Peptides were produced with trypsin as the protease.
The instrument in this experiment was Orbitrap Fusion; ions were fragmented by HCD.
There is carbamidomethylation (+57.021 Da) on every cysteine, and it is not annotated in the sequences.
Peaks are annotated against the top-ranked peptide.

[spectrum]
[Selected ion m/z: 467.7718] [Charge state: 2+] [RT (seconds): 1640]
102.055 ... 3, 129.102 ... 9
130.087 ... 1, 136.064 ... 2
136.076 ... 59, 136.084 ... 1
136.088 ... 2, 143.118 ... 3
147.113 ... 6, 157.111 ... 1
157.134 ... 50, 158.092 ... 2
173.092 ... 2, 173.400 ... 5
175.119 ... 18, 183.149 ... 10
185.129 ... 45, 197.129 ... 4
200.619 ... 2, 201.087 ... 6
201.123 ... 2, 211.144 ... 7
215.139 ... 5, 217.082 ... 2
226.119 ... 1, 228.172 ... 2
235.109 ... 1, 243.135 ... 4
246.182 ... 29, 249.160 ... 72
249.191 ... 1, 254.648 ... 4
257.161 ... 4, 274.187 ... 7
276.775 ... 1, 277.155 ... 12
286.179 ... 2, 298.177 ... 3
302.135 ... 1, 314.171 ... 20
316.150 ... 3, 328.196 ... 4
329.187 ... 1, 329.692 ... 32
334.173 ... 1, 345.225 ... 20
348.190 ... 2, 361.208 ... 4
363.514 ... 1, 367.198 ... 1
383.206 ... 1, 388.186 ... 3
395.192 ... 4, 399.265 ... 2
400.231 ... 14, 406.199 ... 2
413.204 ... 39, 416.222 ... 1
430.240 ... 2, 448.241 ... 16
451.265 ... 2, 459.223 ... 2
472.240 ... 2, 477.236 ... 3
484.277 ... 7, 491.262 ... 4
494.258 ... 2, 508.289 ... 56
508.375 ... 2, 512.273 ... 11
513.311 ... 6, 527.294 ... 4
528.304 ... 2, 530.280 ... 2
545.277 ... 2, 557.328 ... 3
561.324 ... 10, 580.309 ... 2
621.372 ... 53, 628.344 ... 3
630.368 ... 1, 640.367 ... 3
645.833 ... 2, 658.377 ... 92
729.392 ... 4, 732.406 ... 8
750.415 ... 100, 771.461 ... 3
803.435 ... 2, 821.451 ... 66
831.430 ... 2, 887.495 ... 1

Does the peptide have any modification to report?
No reportable modification.

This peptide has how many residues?
8 residues long.

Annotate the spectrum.
750.415 (y6); 249.160 (internal LY-CO); 821.451 (y7); 136.076 (imm(Y)); 508.289 (y4); 621.372 (y5); 157.134 (a2); 185.129 (b2); 314.171 (b3); 345.225 (y3); 175.119 (y1); 277.155 (internal LY); 732.406 (y6-H2O); 274.187 (y2); 201.087 (internal AE); 215.139 (internal EL-CO); 254.648 (y4^2+); 243.135 (internal EL); 491.262 (y4-NH3); 328.196 (y3-NH3); 257.161 (y2-NH3); 102.055 (imm(E)); 388.186 (internal ELY-H2O); 477.236 (internal AELY); 803.435 (y7-H2O); 348.190 (internal LYA); 173.092 (internal AE-CO); 158.092 (y1-NH3); 406.199 (internal ELY); 286.179 (a3); 367.198 (y6-NH3^2+); 235.109 (internal YA); 334.173 (internal YAV)

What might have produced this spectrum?
LAELYAVR
Probability: 99%